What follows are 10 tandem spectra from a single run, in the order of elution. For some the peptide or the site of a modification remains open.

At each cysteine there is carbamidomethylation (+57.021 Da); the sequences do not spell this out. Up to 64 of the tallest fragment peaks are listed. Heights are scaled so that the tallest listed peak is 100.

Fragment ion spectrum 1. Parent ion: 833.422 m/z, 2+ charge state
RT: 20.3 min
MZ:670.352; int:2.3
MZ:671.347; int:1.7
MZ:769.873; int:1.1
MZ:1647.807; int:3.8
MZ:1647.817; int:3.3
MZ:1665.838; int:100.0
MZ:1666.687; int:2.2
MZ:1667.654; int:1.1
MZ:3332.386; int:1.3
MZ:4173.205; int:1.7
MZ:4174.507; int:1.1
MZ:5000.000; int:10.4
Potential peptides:
1. GRIEVDKNFQTACK: 60%
Identified fragments: 670.352 [b6], 671.347 [b12-H2O²⁺], 1665.838 [p]

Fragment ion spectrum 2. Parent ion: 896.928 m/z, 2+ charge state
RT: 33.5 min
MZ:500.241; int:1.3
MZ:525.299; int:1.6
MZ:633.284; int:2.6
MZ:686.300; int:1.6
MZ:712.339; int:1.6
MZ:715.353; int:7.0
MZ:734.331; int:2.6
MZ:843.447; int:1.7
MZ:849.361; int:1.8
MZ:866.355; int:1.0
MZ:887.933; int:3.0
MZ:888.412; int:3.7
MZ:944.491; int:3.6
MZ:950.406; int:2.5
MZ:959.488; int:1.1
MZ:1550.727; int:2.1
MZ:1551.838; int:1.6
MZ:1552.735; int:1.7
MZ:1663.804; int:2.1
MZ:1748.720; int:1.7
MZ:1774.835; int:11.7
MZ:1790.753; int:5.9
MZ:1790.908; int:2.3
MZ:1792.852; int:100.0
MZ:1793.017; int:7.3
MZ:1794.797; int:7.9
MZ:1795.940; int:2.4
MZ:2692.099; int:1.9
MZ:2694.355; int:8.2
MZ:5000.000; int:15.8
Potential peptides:
1. ELQEGEYTKPQWER: 45%
2. EIQEGEYTKPQWER: 45%
Identified fragments (first sequence): 500.241 [b4], 686.300 [b6], 715.353 [y5], 843.447 [y6], 849.361 [b7], 887.933 [p-H2O²⁺], 888.412 [p-NH3²⁺], 944.491 [y7], 950.406 [b8], 1550.727 [y12], 1663.804 [y13], 1792.852 [p]

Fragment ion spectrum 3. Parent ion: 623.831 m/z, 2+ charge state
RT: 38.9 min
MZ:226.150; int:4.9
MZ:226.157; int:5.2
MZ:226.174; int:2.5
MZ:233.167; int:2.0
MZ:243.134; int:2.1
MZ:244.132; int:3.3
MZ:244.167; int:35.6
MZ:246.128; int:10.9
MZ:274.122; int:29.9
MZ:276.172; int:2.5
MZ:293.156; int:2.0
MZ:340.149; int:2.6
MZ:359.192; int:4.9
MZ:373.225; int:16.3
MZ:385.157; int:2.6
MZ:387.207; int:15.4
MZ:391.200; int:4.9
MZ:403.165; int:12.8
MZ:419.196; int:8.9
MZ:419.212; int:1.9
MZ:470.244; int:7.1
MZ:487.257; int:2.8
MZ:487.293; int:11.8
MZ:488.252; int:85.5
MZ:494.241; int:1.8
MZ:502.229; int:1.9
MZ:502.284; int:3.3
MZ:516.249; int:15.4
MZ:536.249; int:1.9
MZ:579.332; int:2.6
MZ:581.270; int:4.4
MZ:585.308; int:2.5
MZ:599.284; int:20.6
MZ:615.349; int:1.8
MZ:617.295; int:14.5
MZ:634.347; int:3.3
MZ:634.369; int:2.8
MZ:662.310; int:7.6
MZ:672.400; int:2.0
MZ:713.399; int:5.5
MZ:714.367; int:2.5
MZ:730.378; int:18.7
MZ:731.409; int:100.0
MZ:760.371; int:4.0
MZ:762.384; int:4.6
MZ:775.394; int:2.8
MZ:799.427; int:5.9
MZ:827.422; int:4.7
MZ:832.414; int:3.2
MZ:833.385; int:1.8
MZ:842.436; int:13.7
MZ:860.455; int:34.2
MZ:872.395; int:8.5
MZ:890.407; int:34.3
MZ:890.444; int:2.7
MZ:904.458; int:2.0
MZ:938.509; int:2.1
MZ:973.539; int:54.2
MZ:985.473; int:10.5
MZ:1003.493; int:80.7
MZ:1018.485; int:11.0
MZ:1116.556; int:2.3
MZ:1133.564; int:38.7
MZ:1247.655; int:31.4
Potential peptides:
1. ICLEPFKDPK: 99%
Mods: only the fixed ones
Bond coverage: 8 of 9
Order taken from the database: P9-K10
Identified fragments: 226.157 [y2-H2O], 243.134 [internal LE], 244.132 [internal KD], 244.167 [y2], 246.128 [a2], 274.122 [b2], 276.172 [internal FK], 359.192 [y3], 373.225 [internal PFK], 385.157 [internal CLE-H2O], 387.207 [b3], 391.200 [internal FKD], 403.165 [internal CLE], 487.257 [internal LEPF], 487.293 [y4], 488.252 [a4], 516.249 [b4], 634.347 [y5], 713.399 [y6-H2O], 731.409 [y6], 760.371 [b6], 842.436 [y7-H2O], 860.455 [y7], 973.539 [y8], 985.473 [b8-H2O], 1003.493 [b8], 1116.556 [y9-NH3], 1133.564 [y9]

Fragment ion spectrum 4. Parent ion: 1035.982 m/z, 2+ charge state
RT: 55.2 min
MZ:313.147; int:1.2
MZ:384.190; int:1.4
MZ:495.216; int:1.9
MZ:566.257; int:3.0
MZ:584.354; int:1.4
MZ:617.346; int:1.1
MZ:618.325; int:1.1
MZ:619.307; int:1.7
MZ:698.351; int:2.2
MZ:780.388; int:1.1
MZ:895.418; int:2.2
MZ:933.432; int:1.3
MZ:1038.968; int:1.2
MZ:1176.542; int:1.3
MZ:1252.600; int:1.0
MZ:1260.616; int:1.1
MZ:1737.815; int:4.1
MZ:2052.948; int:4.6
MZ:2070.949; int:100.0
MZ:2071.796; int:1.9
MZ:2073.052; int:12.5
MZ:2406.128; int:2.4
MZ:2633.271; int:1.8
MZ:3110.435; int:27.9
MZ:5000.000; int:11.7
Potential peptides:
1. HVEEALTDGWSNDGISGGAR: 90%
Mods: none
Bond coverage: 5 of 19
Order taken from the database: H1-E4, L6-T7, G9-W10, S11-R20
Identified fragments: 495.216 [b4], 566.257 [b5], 780.388 [b7], 895.418 [b8], 933.432 [y10], 1176.542 [y12], 2070.949 [p]

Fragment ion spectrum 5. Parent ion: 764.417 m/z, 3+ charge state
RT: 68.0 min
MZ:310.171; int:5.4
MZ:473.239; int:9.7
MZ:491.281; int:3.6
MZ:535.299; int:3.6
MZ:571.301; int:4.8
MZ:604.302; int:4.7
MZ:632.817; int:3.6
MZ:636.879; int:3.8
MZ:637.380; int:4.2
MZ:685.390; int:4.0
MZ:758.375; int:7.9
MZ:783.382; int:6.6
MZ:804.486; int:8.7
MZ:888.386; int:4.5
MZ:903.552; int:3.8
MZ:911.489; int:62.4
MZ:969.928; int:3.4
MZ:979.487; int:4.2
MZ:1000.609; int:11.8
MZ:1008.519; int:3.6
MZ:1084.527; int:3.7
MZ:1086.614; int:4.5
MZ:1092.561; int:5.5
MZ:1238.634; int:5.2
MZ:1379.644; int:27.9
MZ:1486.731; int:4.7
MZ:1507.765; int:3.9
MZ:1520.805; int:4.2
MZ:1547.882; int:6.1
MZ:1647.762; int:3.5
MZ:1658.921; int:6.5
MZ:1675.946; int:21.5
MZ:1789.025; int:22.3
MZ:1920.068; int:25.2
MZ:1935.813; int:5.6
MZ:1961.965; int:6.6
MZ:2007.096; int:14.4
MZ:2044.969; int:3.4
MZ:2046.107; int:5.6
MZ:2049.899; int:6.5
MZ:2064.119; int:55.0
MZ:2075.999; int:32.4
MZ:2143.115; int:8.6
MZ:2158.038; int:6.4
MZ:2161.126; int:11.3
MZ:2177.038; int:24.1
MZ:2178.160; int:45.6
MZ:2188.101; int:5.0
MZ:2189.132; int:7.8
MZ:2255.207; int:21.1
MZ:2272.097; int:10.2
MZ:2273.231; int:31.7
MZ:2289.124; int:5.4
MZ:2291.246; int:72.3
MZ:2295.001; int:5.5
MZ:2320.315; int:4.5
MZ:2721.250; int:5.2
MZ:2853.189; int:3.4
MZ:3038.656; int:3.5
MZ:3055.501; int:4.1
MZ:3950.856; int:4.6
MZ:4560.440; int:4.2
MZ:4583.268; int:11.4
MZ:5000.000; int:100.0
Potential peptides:
1. INGSMIQQFSGKPVSIIGTVSK: 99%
Mods: none
Bond coverage: 12 of 21
Order taken from the database: Q8-F9, S10-K12, S15-I17, G18-K22
Identified fragments: 491.281 [y5], 636.879 [y13²⁺], 637.380 [y13²⁺ 13C], 804.486 [y8], 903.552 [y9], 1000.609 [y10], 1547.882 [y15], 1658.921 [y16-NH3], 1675.946 [y16], 1789.025 [y17], 1920.068 [y18], 2007.096 [y19], 2046.107 [y20-H2O], 2064.119 [y20], 2161.126 [y21-NH3], 2178.160 [y21], 2291.246 [p]

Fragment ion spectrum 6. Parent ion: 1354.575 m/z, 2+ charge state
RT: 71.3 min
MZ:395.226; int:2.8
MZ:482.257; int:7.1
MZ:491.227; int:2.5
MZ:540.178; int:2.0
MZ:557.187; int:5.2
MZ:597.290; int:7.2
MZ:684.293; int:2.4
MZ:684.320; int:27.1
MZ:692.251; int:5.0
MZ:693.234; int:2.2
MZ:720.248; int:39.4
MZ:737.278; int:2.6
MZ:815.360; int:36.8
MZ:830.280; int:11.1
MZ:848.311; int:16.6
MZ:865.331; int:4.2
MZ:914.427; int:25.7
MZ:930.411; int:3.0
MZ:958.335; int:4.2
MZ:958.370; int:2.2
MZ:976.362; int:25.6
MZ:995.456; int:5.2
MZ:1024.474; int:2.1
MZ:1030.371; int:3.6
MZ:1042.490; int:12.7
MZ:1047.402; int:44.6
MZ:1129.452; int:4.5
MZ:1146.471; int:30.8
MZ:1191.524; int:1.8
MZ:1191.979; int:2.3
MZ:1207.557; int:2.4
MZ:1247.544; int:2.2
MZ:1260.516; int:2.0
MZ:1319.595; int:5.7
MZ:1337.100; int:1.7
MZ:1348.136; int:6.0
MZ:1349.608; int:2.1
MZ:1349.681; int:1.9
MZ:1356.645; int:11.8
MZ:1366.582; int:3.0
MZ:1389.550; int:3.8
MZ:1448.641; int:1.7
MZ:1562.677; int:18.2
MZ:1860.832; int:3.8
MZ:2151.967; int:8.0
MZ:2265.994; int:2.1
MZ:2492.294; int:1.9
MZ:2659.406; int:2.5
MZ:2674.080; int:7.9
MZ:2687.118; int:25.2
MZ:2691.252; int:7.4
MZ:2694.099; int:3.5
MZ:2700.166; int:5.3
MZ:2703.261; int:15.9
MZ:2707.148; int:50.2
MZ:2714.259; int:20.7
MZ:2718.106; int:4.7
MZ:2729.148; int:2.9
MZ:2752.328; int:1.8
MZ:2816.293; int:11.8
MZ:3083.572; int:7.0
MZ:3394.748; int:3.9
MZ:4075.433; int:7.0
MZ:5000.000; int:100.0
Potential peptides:
1. [Gln->pyro-Glu]-QSEDNYQQAVNENYQVMSDSTFK: 99%
Mods: cyclisation to pyroglutamate on the N-terminus
Bond coverage: 16 of 22
Order taken from the database: Q1-D4, N13-Y14, T21-K23
Identified fragments: 395.226 [y3], 482.257 [y4], 491.227 [internal YQQA], 557.187 [b5], 597.290 [y5], 684.320 [y6], 692.251 [a6], 720.248 [b6], 815.360 [y7], 848.311 [b7], 914.427 [y8], 976.362 [b8], 1024.474 [y9-H2O], 1030.371 [b9-NH3], 1042.490 [y9], 1047.402 [b9], 1129.452 [b10-NH3], 1146.471 [b10], 1260.516 [b11], 1319.595 [y11], 1389.550 [b12], 1448.641 [y12], 1562.677 [y13], 1860.832 [y16], 2151.967 [y18], 2265.994 [y19]

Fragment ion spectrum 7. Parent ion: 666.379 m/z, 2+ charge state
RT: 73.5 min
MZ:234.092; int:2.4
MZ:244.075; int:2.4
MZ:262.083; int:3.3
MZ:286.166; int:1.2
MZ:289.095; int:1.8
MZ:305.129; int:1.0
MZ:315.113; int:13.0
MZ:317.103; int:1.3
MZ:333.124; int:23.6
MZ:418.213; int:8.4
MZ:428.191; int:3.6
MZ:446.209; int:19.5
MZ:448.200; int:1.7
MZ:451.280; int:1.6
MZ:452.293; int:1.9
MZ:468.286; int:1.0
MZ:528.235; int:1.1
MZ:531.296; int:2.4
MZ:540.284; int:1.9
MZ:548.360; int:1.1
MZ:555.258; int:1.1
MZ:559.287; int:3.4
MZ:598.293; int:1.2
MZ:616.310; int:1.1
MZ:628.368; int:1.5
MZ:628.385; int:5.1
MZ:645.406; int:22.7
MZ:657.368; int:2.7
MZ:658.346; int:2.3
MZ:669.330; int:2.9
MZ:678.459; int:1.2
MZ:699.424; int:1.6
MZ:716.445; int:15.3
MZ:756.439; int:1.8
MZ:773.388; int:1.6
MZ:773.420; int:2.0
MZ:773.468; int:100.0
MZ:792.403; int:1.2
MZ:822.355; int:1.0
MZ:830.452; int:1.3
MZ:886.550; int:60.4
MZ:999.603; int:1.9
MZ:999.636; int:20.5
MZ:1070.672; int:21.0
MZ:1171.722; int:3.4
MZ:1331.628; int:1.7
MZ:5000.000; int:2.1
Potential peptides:
1. CTALIGAPIIFR: 99%
Mods: only the fixed ones
Bond coverage: 8 of 11
Order taken from the database: I9-R12
Identified fragments: 234.092 [a2], 244.075 [b2-H2O], 262.083 [b2], 305.129 [a3], 315.113 [b3-H2O], 333.124 [b3], 418.213 [a4], 428.191 [b4-H2O], 446.209 [b4], 531.296 [a5], 548.360 [y4], 559.287 [b5], 598.293 [b6-H2O], 616.310 [b6], 628.385 [y5-NH3], 645.406 [y5], 657.368 [p-H2O²⁺], 669.330 [b7-H2O], 699.424 [y6-NH3], 716.445 [y6], 756.439 [y7-NH3], 773.468 [y7], 886.550 [y8], 999.636 [y9], 1070.672 [y10], 1171.722 [y11]

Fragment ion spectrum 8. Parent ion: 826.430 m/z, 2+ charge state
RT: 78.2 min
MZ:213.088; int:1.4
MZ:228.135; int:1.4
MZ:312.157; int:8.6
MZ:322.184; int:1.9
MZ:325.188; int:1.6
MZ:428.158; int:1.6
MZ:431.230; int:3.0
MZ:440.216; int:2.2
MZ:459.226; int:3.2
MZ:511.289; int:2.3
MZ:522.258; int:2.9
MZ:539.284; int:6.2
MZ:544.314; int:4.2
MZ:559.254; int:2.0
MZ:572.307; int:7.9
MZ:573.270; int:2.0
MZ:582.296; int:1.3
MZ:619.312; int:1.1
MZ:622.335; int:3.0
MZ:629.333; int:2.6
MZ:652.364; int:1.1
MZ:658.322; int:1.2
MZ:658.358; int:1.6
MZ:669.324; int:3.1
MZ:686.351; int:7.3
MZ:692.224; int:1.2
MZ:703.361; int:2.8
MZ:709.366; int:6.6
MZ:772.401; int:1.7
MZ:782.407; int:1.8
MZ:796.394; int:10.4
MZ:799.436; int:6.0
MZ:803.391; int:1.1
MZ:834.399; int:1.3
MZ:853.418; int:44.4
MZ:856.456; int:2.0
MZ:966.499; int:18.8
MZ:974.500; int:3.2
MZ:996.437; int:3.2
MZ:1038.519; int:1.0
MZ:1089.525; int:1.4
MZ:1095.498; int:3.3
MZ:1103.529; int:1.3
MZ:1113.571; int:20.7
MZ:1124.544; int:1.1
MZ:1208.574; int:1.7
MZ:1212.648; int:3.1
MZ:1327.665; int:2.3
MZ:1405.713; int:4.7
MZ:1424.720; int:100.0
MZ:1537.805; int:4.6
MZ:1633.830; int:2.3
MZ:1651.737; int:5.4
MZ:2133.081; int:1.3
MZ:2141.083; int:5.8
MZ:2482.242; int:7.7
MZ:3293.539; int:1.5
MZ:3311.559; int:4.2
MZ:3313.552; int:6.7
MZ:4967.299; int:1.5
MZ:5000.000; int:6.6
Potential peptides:
1. NLPDVFLGSSSNVFR: 99%
Mods: none
Bond coverage: 11 of 14
Order taken from the database: S11-V13, F14-R15
Identified fragments: 213.088 [internal PD], 228.135 [b2], 312.157 [internal PDV], 322.184 [y2], 325.188 [b3], 440.216 [b4], 459.226 [internal PDVF], 511.289 [a5], 522.258 [b5-NH3], 539.284 [b5], 572.307 [internal PDVFL], 622.335 [y5], 629.333 [internal PDVFLG], 658.358 [a6], 669.324 [b6-NH3], 686.351 [b6], 709.366 [y6], 782.407 [b7-NH3], 796.394 [y7], 799.436 [b7], 853.418 [y8], 856.456 [b8], 966.499 [y9], 1113.571 [y10], 1212.648 [y11], 1327.665 [y12], 1424.720 [y13], 1537.805 [y14]

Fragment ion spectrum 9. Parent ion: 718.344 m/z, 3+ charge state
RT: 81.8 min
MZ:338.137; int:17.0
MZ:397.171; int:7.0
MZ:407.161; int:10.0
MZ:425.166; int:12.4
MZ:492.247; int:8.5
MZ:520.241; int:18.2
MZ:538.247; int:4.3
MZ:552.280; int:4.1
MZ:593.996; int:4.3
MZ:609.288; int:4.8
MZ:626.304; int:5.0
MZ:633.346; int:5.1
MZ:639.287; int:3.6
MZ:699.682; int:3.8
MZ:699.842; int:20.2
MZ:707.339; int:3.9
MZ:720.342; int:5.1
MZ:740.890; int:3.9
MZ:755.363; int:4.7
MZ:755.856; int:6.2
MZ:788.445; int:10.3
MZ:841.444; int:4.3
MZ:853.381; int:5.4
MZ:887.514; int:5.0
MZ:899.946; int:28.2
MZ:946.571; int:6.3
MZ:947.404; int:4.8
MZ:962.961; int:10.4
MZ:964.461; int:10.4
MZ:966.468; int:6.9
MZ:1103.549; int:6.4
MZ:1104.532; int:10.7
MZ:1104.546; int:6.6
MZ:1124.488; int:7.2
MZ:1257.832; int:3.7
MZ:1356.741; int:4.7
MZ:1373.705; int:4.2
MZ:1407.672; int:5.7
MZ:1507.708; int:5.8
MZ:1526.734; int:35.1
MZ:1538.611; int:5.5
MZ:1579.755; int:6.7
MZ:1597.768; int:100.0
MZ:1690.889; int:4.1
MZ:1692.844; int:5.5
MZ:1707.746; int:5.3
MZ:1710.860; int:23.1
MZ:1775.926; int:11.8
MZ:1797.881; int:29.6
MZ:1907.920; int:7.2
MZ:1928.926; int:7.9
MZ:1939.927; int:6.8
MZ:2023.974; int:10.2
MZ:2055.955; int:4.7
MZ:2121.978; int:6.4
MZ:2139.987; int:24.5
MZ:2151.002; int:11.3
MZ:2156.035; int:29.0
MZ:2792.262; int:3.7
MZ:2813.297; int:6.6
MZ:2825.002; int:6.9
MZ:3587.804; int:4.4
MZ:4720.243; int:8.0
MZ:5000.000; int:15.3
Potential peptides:
1. EPETVAQFFHSYQDVLDK: 90%
Mods: none
Bond coverage: 7 of 17
Order taken from the database: P2-E3, T4-V5, H10-K18
Identified fragments: 338.137 [b3-H2O], 538.247 [b5-H2O], 609.288 [b6-H2O], 626.304 [y10²⁺], 699.842 [y11²⁺], 755.363 [b7], 1104.532 [y9], 1526.734 [y12], 1579.755 [y13-H2O], 1597.768 [y13], 1797.881 [y15], 2023.974 [y17]

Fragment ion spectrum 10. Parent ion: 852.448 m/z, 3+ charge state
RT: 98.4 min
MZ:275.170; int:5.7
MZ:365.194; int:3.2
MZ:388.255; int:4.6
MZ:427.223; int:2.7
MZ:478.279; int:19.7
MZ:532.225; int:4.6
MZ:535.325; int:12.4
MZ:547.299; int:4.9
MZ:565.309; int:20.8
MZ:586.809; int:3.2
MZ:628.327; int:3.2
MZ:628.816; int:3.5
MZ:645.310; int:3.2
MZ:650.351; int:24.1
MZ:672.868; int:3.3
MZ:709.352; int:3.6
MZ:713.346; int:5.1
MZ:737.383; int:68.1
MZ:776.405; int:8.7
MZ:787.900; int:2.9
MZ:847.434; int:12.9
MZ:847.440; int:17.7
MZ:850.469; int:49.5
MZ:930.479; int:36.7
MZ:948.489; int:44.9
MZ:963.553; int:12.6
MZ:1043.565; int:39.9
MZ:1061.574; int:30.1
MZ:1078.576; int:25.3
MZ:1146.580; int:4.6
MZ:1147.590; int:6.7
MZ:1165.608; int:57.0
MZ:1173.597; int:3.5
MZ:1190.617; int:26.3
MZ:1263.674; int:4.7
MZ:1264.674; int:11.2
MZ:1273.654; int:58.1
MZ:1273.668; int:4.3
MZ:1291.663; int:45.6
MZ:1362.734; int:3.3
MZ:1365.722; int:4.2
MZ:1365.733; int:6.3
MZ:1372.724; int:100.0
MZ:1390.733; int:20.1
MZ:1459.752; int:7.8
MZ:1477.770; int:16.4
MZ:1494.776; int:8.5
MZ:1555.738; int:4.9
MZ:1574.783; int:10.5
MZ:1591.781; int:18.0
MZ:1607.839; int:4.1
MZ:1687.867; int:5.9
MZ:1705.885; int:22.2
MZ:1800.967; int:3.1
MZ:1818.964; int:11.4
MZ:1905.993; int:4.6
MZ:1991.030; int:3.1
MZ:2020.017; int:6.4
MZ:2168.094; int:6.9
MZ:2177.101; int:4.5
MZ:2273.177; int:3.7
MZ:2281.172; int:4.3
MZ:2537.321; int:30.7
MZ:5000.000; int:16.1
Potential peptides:
1. TGPLWQHKLEIDSSNGKYILQK: 50%
2. TGPLWQHKLEISDSNGKYILQK: 40%
Identified fragments (first sequence): 275.170 [y2], 388.255 [y3], 586.809 [b10-H2O²⁺], 787.900 [b14-H2O²⁺], 930.479 [b8-H2O], 948.489 [b8], 963.553 [y8], 1043.565 [b9-H2O], 1061.574 [b9], 1173.597 [b10-NH3], 1190.617 [b10], 1365.733 [y12], 1477.770 [y13-NH3], 1494.776 [y13], 1574.783 [b14-H2O], 1607.839 [y14], 2168.094 [b19], 2281.172 [b20]

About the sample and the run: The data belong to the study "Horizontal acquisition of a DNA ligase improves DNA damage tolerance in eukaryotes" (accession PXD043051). The sample analysed here came from Adineta vaga. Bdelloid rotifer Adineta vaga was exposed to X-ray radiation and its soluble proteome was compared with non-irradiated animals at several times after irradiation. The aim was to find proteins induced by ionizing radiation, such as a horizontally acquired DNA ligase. Conditions of this sample: material: whole animal soluble protein extract. Digest: trypsin. The spectra were recorded on timsTOF Pro.